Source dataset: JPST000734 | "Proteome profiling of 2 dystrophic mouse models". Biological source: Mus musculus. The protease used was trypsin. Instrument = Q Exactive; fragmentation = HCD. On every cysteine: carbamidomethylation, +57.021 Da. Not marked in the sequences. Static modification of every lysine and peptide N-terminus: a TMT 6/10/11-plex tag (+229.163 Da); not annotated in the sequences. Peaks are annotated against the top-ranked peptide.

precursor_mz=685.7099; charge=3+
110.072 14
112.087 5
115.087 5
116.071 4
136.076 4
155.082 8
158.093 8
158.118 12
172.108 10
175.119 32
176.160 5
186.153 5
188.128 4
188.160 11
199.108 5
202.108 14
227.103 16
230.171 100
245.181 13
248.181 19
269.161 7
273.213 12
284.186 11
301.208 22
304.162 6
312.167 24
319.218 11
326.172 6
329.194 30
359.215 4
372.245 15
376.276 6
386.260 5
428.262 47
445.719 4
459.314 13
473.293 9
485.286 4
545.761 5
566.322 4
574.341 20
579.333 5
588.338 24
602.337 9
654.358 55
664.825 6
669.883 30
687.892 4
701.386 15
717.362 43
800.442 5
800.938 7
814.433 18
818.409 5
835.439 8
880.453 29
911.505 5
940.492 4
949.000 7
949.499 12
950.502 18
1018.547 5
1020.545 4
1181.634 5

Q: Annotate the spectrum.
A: 175.119 = y_1 +R, 329.194 = y_3 +PG, 428.262 = y_4 +V, 654.358 = y_6 +PE, 880.453 = y_8 +PE, 669.883 = y_10^2 +TK, 301.208 = b_1 +A, 372.245 = b_2 +A, 473.293 = b_3 +T, 602.337 = b_4 +E, 717.362 = b_5 +D, 818.409 = b_6 +T, 588.338 = b_7^2 +K, 701.386 = b_9^2 +PE, 814.433 = b_11^2 +PE, 158.093 = y_1-NH3, 312.167 = y_3-NH3, 579.333 = b_7-H2O^2, 273.213 = a_1, 574.341 = a_4, 155.082 = PG internal, 199.108 = PE-CO internal, 227.103 = PE internal, 326.172 = PEV internal, 459.314 = TK internal, 112.087 = imm(R-NH3), 230.171 = intact tag

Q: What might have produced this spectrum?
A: AATEDTKPEPEVPGR
Match probability: 0.99

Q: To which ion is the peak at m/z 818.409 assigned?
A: m/z 818.409 represents b_6, namely the first 6 residues (AATEDT), charge 1+.

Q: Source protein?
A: Rho GTPase-activating protein 31 (Arhgap31, A6X8Z5), residues 543 to 557.

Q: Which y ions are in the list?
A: y1, y3, y4, y6, y8 and y10.